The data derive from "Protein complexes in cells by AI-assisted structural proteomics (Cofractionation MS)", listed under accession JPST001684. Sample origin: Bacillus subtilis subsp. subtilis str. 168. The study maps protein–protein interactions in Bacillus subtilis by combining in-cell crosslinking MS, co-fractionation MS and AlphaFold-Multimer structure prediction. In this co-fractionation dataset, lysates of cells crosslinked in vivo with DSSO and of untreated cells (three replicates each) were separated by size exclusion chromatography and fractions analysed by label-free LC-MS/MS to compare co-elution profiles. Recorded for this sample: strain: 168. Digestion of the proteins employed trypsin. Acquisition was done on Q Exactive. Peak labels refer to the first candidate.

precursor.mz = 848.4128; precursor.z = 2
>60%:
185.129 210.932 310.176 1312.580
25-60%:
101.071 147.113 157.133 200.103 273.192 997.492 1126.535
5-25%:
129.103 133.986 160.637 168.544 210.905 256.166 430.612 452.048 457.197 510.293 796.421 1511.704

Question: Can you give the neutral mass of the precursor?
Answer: The neutral mass is 1694.811 Da, from (m/z − 1.00728) × 2.

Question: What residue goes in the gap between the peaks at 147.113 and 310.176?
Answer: The spacing comes out at 163.063. That corresponds to tyrosine (Y), residue mass 163.063.

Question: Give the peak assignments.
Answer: y1 = 147.113; y2 = 310.176; y4 = 510.293; y7 = 796.421; y9 = 997.492; y10 = 1126.535; y14 = 1511.704; b2 = 185.129; b3 = 256.166; y1-H2O = 129.103; a2 = 157.133; AQ internal = 200.103; imm Q = 101.071

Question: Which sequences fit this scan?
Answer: LAAQGEENSGTQSIYK (very strong)